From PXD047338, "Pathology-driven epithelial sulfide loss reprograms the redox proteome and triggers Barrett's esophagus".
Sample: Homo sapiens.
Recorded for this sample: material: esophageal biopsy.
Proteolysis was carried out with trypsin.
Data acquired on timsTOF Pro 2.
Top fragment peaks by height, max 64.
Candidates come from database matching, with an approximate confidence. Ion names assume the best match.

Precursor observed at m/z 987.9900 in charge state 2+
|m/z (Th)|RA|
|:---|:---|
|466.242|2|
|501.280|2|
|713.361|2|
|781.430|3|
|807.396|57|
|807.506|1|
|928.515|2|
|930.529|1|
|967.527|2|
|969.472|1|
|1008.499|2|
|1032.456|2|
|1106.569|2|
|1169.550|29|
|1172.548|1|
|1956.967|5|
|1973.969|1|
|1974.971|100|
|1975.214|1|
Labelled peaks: 1974.971 (precursor) | 466.242 (b4) | 501.280 (y4) | 713.361 (y6)
Putative peptide: HQTVPQNTGGKNPDPWAK 60%
Neutral mass: 1973.965 Da